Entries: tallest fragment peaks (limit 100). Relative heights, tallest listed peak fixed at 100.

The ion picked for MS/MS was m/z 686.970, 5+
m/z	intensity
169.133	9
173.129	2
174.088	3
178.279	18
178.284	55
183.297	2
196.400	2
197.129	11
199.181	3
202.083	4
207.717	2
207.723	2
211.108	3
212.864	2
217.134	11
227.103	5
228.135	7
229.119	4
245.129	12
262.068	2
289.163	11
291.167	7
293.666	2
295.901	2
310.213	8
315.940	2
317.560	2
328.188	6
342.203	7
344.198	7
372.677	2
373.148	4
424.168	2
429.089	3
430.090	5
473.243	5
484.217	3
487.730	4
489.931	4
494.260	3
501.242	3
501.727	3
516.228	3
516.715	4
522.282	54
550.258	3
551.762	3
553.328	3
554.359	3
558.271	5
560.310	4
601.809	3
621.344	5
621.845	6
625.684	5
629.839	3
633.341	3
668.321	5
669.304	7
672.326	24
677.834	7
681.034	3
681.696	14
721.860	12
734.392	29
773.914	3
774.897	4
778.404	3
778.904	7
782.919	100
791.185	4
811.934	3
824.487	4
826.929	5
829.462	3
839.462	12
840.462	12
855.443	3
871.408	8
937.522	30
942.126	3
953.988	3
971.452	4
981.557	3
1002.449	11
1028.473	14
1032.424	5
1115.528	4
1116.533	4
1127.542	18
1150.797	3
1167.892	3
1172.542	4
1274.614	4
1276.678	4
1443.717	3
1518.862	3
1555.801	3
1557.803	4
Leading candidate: NSGNKPSWMILDVLPIIPPEIRPM[Oxidation]AQLDGGR (confidence 90%)
Backbone bonds with an ion: 11 of 30
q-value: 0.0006
Observed mass: 3429.814 Da
Order not fixed by the main ion series: N1-S2, G3-N4, P6-W8, L11-D12, I16-D28, G29-R31
Identified fragments: 174.09 [a2], 202.08 [b2], 289.16 [y3], 373.15 [b4], 484.22 [b5-NH3], 501.24 [b5], 501.73 [b9^2+], 558.27 [b10^2+], 672.33 [b12^2+], 721.86 [b13^2+], 778.40 [b14^2+], 826.93 [b15^2+], 871.41 [b8], 1002.45 [b9], 1115.53 [b10], 1116.53 [b10 M+1], 1555.80 [b14]

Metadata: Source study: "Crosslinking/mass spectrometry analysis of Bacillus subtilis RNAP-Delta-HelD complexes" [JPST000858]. Conditions of this sample: organism: Bacillus subtilis; material: purified RNA polymerase complex; genotype: RNAP from helD and rpoE (delta) deletion strain; treatment: delta and HelD added; extract: SEC-enriched crosslinked peptides; fraction: SEC fraction 5. Proteins were digested with trypsin. Mass spectrometer: Orbitrap Fusion Lumos.